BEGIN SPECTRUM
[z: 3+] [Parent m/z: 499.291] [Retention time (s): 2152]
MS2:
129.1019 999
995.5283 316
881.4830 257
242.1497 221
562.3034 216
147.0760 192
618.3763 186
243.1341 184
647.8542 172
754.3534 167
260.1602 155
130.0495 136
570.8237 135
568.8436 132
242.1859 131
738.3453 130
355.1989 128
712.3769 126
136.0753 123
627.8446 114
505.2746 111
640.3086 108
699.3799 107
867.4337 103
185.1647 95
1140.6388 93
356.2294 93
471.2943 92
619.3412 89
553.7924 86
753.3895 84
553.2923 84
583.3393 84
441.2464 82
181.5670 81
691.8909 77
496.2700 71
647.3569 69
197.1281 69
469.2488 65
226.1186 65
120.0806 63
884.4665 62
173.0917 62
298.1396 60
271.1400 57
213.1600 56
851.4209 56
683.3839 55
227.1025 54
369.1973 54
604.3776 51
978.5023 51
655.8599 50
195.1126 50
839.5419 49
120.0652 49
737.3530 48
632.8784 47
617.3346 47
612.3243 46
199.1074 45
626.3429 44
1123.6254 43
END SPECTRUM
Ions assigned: 242.1497 [y2-H2O], 242.1859 [b2], 243.1341 [y2-NH3], 260.1602 [y2], 298.1396 [internal-PAE], 356.2294 [b3], 570.8237 [y10++], 627.8446 [y11++], 640.3086 [internal-PAERAD], 683.3839 [y12-NH3++], 691.8909 [y12++], 978.5023 [b9-NH3], 995.5283 [b9], 1140.6388 [y10]
Best match: IKNPAERADLKQL
Confidence: 90%
Modified residues: none; Chemical formula: C65H114N20O20; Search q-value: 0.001; Protein's organism: Homo sapiens; Stretches of unproven order: P4-D9, L10-K11, Q12-L13

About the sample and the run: Species: Homo sapiens. Sarkosyl-insoluble, pronase-treated TDP-43 filaments dissolved in HFIP, reduced, alkylated, chymotrypsin-digested, STAGE-tip fractionated; nanoLC C18 (HSS T3) on Orbitrap Eclipse, DDA HCD MS2. Protease for the digest: chymotrypsin. The instrument in this experiment was Orbitrap Eclipse; ions were fragmented by HCD.